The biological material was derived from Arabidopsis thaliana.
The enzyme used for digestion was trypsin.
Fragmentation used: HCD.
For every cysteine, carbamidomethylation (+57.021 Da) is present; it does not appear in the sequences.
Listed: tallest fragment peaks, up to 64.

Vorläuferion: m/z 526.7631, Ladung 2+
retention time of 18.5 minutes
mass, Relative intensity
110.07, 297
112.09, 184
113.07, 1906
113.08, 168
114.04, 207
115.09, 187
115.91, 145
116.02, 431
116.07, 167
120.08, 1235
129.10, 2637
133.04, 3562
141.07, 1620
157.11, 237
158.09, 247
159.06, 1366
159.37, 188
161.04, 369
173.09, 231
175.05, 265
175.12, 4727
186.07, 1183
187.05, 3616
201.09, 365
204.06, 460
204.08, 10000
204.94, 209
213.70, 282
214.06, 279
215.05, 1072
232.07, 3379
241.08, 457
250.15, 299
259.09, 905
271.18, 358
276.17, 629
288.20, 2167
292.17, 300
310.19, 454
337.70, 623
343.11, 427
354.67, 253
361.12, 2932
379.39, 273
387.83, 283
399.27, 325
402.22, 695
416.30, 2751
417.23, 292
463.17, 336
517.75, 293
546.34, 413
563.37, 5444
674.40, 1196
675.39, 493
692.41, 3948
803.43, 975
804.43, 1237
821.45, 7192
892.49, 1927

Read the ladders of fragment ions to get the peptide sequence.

Precursor m/z 526.7631, charge 2+, neutral mass 1051.512 Da.

y series, C-terminal residue first, counted from water plus a proton (19.018):
y1 175.12: +156.10 = R
y2 288.20: +113.08 = L/I
y3 416.30: +128.10 = K
y4 563.37: +147.07 = F
y5 692.41: +129.04 = E
y6 821.45: +129.04 = E
y7 892.49: +71.04 = A
Step from the last y ion to MH+: 160.03 = C(+57.02)

b ions read from the N-terminal end; the starting point is a proton (1.007):
b2 232.07: +231.06 = a gap (could be A + C(+57.02), in either order)
b3 361.12: +129.05 = E

Match = CAEEFKLR, mass (calc.) = 1051.512 Da. These steps cannot tell L from I.

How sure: 0.99
Peak annotations: y(1) (175.12), y(2) (288.20), y(3) (416.30), y(4) (563.37), y(5) (692.41), y(6) (821.45), y(7) (892.49), b(2) (232.07), b(3) (361.12), y(1)-18 (157.11), y(1)-17 (158.09), y(2)-17 (271.18), y(3)-17 (399.27), y(4)-17 (546.34), y(5)-18 (674.40), y(5)-18^2+ (337.70), y(6)-18 (803.43), y(6)-17 (804.43), y(6)-18^2+ (402.22), b(2)-18 (214.06), b(3)-18 (343.11), a(1) (133.04), a(2) (204.08), AE-28 internal (173.09), AE internal (201.09), EE-18 internal (241.08), EE internal (259.09), FK internal (276.17), imm R-17 (112.09), imm F (120.08)